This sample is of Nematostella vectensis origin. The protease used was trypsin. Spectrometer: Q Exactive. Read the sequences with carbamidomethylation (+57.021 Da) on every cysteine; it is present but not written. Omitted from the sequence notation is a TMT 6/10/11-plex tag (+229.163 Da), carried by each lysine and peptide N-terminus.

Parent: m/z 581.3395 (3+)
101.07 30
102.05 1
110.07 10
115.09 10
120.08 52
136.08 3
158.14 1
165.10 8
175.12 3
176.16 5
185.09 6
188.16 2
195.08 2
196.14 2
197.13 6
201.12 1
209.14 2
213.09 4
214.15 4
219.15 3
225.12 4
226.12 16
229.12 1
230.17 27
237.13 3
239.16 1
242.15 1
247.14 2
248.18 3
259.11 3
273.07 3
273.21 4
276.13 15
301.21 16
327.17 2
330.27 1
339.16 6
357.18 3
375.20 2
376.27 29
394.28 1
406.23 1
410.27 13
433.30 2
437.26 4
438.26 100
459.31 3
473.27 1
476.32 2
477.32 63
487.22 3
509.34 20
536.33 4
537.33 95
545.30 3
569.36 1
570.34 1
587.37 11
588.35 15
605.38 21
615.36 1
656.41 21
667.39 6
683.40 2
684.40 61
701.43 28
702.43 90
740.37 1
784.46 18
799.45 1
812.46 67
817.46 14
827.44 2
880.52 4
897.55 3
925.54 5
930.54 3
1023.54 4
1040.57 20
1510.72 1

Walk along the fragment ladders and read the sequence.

From precursor m/z 581.3395 and charge 3+, the neutral mass comes to 1740.997 Da.

Beginning at water plus a proton (19.018), read the y ions from the C-terminus:
y1 376.27: +357.25 = K(+229.16)
y2 477.32: +101.05 = T
y3 605.38: +128.06 = Q
y4 702.43: +97.05 = P
y5 817.46: +115.03 = D
y6 930.54: +113.08 = L/I
From the last y ion to the intact peptide (MH+): 811.46 = a gap of unknown composition

b series read N-terminus first; origin at a proton (1.007):
b1 301.21: +300.20 = A with the terminal +229.16
b2 438.26: +137.05 = H
b3 537.33: +99.07 = V
b4 684.40: +147.07 = F
b5 812.46: +128.06 = Q
b6 925.54: +113.08 = L/I
b7 1040.57: +115.03 = D

Match = AHVFQIDPQTK, mass (calc.) = 1740.993 Da. Telling L from I takes more than these masses.

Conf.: 99%
Marked peaks: 101.07 (immonium Q), 110.07 (immonium H), 120.08 (immonium F), 185.09 (internal-DP-CO), 201.12 (internal-ID-CO), 209.14 (internal-HV-CO), 213.09 (internal-DP), 214.15 (internal-QI-CO), 219.15 (internal-VF-CO), 226.12 (internal-PQ), 229.12 (internal-ID), 230.17 (cleaved tag), 237.13 (internal-HV), 239.16 (y2^2), 242.15 (internal-QI), 247.14 (internal-VF), 273.21 (a1), 276.13 (internal-FQ), 301.21 (b1), 327.17 (internal-PQT), 357.18 (internal-QID), 375.20 (internal-VFQ), 376.27 (y1), 410.27 (a2), 438.26 (b2), 459.31 (y2-H2O), 477.32 (y2), 509.34 (a3), 537.33 (b3), 587.37 (y3-H2O), 588.35 (y3-NH3), 605.38 (y3), 656.41 (a4), 684.40 (b4), 702.43 (y4), 784.46 (a5), 799.45 (y5-H2O), 812.46 (b5), 817.46 (y5), 897.55 (a6), 925.54 (b6), 930.54 (y6), 1023.54 (b7-NH3), 1040.57 (b7)